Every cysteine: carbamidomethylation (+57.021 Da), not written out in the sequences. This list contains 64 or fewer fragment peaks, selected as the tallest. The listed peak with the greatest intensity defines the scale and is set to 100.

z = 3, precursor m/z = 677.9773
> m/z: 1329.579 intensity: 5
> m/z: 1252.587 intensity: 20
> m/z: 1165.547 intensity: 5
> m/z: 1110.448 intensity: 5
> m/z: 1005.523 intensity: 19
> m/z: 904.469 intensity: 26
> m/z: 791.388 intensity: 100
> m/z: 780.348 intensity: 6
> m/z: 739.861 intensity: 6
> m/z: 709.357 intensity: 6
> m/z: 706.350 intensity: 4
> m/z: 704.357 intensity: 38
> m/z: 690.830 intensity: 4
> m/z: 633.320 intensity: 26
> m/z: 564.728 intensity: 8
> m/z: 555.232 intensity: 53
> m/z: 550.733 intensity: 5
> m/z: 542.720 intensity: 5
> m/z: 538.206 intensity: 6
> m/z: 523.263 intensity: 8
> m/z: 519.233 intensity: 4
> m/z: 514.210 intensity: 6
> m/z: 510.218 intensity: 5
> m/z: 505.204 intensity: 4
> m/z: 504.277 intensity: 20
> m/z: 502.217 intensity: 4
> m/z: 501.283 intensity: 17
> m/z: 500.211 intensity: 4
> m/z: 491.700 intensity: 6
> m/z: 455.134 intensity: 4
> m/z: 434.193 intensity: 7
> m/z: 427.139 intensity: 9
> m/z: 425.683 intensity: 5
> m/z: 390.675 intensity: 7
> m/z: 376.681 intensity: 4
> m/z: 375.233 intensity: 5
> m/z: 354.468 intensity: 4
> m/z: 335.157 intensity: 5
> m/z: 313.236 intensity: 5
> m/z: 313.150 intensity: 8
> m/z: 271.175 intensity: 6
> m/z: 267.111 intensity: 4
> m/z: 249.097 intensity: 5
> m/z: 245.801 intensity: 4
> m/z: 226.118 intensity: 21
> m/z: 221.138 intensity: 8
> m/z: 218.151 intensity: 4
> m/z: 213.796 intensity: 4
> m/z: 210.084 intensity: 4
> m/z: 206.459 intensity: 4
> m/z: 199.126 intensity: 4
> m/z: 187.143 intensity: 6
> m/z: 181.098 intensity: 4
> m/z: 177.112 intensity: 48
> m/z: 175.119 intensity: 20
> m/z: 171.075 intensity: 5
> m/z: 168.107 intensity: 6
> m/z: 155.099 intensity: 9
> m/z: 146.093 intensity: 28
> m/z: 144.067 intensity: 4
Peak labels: y1 (175.12), y3 (375.23), y4 (504.28), y5 (633.32), y6 (704.36), y7 (791.39), y8 (904.47), y9 (1005.52), y10 (1165.55), y11 (1252.59), y12^2 (690.83), b4 (555.23), b6 (780.35), b6^2 (390.68), b7^2 (434.19), b8^2 (514.21), b9^2 (564.73), y2-17 (271.18), b4-17 (538.21), b7-17^2 (425.68), b8-18^2 (505.20), b9-18 (1110.45), int. PQ (226.12), int. EH-18 (249.10), int. EH (267.11), int. PQS (313.15), int. CEH (427.14)
Rank 1: KCEHPQSCTLSAEESIR
Reliability: very high
Modified residues: only the fixed ones | Calculated mass: 2030.9150 Da | Explained intensity: 65% | Source protein: Integrin beta-like protein 1 (ITGBL1, O95965) | Observed mass: 2030.910 Da

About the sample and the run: This one is from Homo sapiens. Conditions of this sample: strain: primary adipose-derived stem cells; medium: StemPro E8 serum- and albumin-free medium; time: 24 h preconditioning; method: nanoUPLC C18 reversed phase, Q Exactive Plus, positive mode, label-free. The proteins underwent trypsin digestion. Spectra were acquired by HCD fragmentation.